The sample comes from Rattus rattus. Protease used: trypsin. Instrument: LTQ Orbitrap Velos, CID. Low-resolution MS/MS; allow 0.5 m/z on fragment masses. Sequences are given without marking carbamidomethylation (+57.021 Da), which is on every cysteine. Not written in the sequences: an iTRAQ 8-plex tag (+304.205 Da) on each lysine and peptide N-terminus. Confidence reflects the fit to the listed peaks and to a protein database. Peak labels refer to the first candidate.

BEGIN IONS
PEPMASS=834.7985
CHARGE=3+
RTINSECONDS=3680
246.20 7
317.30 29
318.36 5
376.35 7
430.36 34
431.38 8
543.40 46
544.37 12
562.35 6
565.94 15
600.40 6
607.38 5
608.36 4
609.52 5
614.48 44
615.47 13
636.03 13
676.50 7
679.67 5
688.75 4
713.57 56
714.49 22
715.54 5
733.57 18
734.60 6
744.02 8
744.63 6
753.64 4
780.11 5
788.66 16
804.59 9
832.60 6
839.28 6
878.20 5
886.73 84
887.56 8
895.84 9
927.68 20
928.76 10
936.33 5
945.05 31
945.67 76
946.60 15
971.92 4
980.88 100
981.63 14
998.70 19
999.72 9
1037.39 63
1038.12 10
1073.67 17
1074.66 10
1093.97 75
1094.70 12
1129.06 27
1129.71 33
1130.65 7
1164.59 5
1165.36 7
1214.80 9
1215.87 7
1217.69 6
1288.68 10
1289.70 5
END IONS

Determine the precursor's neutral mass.
Evaluating 3 × (m/z − 1.00728) gives 2501.374 Da.

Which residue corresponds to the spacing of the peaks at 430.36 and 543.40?
The gap is 113.04, which matches leucine or isoleucine (L/I), residue mass 113.08.

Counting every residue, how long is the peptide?
A total of 24 residues.

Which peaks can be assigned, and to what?
y2 = 246.20; y3 = 317.30; y4 = 430.36; y5 = 543.40; y6 = 614.48; y7 = 713.57; y9 = 927.68; y10 = 998.70; y12 = 1214.80; b1 = 376.35; b3 = 562.35; b5 = 676.50; b6 = 733.57; b7 = 832.60; b9 = 1073.67; b10^2 = 565.94; b11 = 1217.69; b12 = 1288.68; b15^2 = 788.66; b17^2 = 895.84; b18^2 = 945.05; b19^2 = 980.88; b20^2 = 1037.39; b21^2 = 1093.97; b22^2 = 1129.06; b12-H2O^2 = 636.03; b14-H2O^2 = 744.02; b17-H2O^2 = 886.73; a7 = 804.59; y4 isotope = 431.38; y6 isotope = 615.47; y7 isotope = 714.49; b6 isotope = 734.60; y9 isotope = 928.76; y10 isotope = 999.72; b9 isotope = 1074.66; y12 isotope = 1215.87; b12 isotope = 1289.70

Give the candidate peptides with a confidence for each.
AGEGGGVIQGSASEATLVALLAAR (99%)

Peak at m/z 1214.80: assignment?
The annotation at m/z 1214.80 is y12, which stands for the last 12 residues (SEATLVALLAAR), charge 1+.